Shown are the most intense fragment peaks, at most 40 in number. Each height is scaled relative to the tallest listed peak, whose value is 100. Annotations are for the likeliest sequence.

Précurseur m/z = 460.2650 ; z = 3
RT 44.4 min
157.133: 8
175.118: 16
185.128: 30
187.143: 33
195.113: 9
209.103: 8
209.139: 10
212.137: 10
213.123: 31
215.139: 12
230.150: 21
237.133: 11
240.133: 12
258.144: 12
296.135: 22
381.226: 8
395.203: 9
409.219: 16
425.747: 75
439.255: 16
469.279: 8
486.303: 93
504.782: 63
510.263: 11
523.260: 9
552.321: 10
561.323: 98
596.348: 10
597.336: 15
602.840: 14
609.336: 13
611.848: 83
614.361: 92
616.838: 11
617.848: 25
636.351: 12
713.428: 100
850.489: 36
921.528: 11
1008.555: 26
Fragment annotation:
y6	713.428
y10(2+)	561.323
y4	486.303
y5	614.361
y11(2+)	611.848
y7(2+)	425.747
y9(2+)	504.782
y7	850.489
internal TL-28	187.143
y9	1008.555
internal SAH	296.135
a2	230.150
internal LSAH	409.219
y1	175.118
y5-17	597.336
b11(2+)	602.840
internal TL	215.139
b2-18	240.133
b2	258.144
y8	921.528
internal HV	237.133
y5-18	596.348
internal HV-28	209.139
internal SAHV	395.203
internal AH	209.103
y4-17	469.279
Candidate sequences: {"(cam)-VTLSAHVQPITR": 0.85}
Modified residues: carbamidomethylation on the N-terminus
Calculated mass: 1377.7728 Da
Precursor error: +0.2 ppm
Share of listed intensity explained: 82%
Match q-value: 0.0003
Observed mass: 1377.773 Da

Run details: The sample was prepared from Arabidopsis thaliana. The proteins underwent trypsin digestion.